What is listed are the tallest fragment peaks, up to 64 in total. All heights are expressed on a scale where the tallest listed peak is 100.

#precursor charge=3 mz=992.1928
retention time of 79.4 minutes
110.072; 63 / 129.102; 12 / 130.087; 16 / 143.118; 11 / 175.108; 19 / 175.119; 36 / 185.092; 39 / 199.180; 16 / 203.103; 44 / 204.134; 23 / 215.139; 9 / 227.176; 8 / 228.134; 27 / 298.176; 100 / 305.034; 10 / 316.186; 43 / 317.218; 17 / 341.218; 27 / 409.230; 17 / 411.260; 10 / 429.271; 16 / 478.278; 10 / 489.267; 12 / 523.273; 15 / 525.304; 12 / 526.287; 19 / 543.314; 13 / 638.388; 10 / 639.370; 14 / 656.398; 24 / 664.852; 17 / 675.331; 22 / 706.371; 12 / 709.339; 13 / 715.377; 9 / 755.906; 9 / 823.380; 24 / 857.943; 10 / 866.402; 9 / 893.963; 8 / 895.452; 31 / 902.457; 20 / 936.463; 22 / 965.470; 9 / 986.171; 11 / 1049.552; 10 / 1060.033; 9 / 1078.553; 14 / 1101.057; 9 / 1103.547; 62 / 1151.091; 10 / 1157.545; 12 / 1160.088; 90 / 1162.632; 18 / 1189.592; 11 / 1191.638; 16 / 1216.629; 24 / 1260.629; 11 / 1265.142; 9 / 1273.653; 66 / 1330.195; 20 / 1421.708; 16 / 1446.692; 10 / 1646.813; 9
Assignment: TTLLNIISTIDRPDSGDILINGENPHR - firm
Modified residues: none | Molecular formula: C127H212N38O44 | Calculated monoisotopic mass: 2973.5520 Da | Precursor error: +1.5 ppm | Intensity explained: 76% | Bond coverage: 17 of 26 | Protein's organism: Bacillus subtilis
Annotation:
175.119: y1+
409.230: y3+
523.273: y4+
709.339: y6+
823.380: y7+
936.463: y8+
1049.552: y9+
1162.632: y10+
1421.708: y13+
895.452: y16++
1060.033: y19++
1103.547: y20++
1160.088: y21++
1216.629: y22++
1273.653: y23++
1330.195: y24++
203.103: b2+
316.186: b3+
429.271: b4+
543.314: b5+
656.398: b6+
1260.629: y11-NH3+
1151.091: y21-H2O++
1265.142: y23-NH3++
185.092: b2-H2O+
298.176: b3-H2O+
411.260: b4-H2O+
525.304: b5-H2O+
526.287: b5-NH3+
638.388: b6-H2O+
639.370: b6-NH3+
175.108: a2+
199.180: internal-LL-CO
215.139: internal-TL
227.176: internal-LL
228.134: internal-LN
341.218: internal-LLN
110.072: Imm-H

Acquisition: Species sampled: Bacillus subtilis subsp. subtilis str. 168. Sample details: strain: 168; material: cell debris (insoluble fraction); treatment: in-cell crosslinking with DSSO; fraction: SCX 7, SEC 7. The proteins had been digested by trypsin. Measured on Q Exactive HF.